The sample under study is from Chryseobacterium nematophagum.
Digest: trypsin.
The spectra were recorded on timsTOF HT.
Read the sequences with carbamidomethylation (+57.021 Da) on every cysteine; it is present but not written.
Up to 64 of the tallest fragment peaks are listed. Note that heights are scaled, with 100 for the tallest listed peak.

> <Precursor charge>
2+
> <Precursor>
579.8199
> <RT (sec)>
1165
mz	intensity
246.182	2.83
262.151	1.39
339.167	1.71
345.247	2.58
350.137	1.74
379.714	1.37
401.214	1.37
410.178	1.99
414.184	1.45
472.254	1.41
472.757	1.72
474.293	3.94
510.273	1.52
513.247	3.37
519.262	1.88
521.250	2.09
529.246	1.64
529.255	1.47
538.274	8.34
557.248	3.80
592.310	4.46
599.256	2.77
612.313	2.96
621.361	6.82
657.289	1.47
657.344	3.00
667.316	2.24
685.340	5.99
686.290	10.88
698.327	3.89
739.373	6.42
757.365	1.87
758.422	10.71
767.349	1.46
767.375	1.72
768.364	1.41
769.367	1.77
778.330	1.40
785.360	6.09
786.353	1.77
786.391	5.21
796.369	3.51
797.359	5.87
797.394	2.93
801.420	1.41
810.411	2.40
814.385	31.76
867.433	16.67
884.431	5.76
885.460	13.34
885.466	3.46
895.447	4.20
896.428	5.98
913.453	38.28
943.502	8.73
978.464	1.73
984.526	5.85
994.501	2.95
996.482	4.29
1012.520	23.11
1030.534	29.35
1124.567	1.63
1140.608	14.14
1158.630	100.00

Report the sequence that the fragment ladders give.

The 2+ precursor at m/z 579.8199 corresponds to a neutral mass of 1157.625 Da.

y ladder, read from the C-terminal end, beginning with water plus a proton (19.018):
y2 246.182: +227.164 = a mass that would fit K + V
y3 345.247: +99.065 = V
y4 474.293: +129.046 = E
y5 621.361: +147.068 = F
y6 758.422: +137.061 = H
y8 943.502: +185.080 = a mass that would fit A + N, or G + Q
y9 1030.534: +87.032 = S
The last y ion falls 128.10 short of MH+, which corresponds to K

Take a proton (1.007) as the start and read the b series from the N-terminus:
b(n) 401.214: +400.207 = unidentified residues
b(n) 538.274: +137.060 = H
b(n) 685.340: +147.066 = F
b(n) 814.385: +129.045 = E
b(n) 913.453: +99.068 = V
b(n) 1012.520: +99.067 = V
From the last b ion to the whole peptide (MH+ - H2O): 128.10 = K

These steps get as far as KS<185.080>HFEVVK, leaving the gaps open.

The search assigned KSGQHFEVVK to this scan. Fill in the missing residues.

The gap of 185.080 is GQ, calculated 185.080.
Peptide mass: 1157.619 Da (calculated).

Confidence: 99%
Assignments:
- y2, 246.18
- y3, 345.25
- y6^2, 379.71
- b4, 401.21
- internal-SGQH, 410.18
- y8^2, 472.25
- y4, 474.29
- internal-HFEV, 513.25
- b5-17, 521.25
- b5, 538.27
- y5, 621.36
- a6, 657.34
- b6, 685.34
- y6, 758.42
- a7, 786.39
- b7-18, 796.37
- b7-17, 797.36
- b7, 814.39
- a8, 885.46
- b8-18, 895.45
- b8-17, 896.43
- b8, 913.45
- y8, 943.50
- a9, 984.53
- b9, 1012.52
- y9, 1030.53
- p, 1158.63
Another precursor seems to contribute: YEGAFSKDSR, charge 2, m/z 580.28; its peaks: y2 262.15, b3 350.14, y6 739.37, y7 810.41, y8 867.43, y9 996.48